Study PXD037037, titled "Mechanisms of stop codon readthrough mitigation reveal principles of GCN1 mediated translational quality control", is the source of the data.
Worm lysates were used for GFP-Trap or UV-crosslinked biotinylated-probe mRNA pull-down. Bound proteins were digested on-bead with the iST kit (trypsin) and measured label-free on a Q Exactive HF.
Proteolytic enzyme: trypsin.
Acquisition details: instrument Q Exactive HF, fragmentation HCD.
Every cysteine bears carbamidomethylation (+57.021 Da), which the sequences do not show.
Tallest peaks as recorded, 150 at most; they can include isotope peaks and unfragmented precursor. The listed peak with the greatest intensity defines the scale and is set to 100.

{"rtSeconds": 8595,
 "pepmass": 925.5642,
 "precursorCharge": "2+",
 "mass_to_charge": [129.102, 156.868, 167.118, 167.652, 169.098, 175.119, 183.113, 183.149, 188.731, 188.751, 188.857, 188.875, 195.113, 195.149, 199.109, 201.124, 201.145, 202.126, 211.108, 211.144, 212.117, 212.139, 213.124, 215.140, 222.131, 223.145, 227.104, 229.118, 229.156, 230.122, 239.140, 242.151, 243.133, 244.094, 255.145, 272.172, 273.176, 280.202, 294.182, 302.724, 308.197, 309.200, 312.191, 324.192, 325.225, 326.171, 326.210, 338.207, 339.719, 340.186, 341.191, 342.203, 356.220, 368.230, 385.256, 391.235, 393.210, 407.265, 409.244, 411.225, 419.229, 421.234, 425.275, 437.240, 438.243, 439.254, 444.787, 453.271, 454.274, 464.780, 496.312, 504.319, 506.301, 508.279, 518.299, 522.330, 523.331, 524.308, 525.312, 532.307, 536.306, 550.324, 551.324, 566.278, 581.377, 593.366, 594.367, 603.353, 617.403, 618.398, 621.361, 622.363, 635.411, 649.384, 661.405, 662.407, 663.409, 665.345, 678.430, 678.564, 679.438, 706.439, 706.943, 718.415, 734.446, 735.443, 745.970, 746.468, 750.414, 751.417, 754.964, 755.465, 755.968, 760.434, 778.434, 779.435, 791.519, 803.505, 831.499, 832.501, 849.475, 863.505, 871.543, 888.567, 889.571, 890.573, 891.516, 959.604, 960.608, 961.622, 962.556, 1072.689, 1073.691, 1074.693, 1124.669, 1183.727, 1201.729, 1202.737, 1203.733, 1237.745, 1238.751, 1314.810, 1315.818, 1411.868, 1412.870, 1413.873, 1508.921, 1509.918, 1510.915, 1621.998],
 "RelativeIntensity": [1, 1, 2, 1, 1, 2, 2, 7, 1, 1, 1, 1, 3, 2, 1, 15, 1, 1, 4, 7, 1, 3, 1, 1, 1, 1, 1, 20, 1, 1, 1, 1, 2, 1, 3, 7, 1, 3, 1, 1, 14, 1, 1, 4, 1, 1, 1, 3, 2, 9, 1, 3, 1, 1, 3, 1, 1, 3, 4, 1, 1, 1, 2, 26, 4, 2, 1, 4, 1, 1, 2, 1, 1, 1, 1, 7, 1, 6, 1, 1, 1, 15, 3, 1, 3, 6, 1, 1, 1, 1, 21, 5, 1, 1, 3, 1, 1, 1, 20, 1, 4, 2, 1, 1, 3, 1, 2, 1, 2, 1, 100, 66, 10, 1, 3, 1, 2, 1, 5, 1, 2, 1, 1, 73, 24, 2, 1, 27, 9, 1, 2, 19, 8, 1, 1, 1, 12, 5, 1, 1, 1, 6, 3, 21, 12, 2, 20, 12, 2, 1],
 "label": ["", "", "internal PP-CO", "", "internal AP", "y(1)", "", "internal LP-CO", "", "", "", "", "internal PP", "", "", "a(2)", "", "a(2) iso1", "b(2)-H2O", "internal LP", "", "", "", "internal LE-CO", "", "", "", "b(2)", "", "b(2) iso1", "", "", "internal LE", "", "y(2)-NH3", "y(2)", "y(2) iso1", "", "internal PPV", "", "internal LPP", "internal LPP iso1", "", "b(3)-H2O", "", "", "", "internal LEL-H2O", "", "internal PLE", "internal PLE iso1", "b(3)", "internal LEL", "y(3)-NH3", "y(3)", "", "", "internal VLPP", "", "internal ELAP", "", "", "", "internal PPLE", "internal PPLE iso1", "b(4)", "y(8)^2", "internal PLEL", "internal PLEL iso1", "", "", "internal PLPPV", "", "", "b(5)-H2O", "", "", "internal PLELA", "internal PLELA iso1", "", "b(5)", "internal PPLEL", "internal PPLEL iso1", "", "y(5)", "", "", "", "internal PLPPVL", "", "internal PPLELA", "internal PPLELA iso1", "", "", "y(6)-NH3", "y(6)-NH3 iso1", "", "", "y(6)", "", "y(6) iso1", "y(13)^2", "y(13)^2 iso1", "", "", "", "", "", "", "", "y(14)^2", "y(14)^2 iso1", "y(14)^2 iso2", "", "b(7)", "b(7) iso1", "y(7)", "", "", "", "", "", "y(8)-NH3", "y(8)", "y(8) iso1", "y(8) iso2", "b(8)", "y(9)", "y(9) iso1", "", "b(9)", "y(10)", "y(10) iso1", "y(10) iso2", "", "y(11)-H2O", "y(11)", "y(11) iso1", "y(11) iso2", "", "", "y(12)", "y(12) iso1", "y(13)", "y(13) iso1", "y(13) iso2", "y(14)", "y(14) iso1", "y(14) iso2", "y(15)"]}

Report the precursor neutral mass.
1849.114 Da, where the mass equals 2 times (m/z − 1.00728).

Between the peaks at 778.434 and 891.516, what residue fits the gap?
The difference is 113.082, which corresponds to leucine or isoleucine (L/I), residue mass 113.084.

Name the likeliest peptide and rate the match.
EVLPPLELAPLPPVLPR
Assignment confidence: 0.99